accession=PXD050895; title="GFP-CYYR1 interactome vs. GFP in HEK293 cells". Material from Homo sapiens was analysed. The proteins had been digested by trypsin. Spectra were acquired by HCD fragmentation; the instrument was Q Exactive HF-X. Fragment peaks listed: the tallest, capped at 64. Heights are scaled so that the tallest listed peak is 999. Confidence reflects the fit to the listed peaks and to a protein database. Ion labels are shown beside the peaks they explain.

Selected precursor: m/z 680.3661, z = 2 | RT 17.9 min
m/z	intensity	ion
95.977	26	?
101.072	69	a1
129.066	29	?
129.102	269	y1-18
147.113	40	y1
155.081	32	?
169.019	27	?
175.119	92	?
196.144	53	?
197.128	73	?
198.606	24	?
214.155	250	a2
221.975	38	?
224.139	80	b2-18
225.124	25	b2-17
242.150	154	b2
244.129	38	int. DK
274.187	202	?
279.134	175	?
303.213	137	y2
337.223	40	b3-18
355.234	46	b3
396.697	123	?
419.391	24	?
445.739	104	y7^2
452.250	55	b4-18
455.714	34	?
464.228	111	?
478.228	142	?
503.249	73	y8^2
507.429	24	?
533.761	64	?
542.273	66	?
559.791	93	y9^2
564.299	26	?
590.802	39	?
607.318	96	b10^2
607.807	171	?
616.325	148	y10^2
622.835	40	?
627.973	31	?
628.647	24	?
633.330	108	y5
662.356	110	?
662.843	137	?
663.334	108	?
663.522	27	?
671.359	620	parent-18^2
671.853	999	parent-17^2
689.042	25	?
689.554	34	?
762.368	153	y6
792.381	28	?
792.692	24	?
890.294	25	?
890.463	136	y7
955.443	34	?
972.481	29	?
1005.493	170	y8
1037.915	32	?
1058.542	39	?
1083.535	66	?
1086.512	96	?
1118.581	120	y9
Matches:
1) QLIDKETNDRK (confidence 99%)
PTMs: none
Chemical formula: C56H98N18O21
Calculated monoisotopic mass: 1358.7154 Da
Error: +1.7 ppm
Matched intensity: 62%
Protein match: Desmoplakin (DSP, P15924)
Measured neutral mass: 1358.718 Da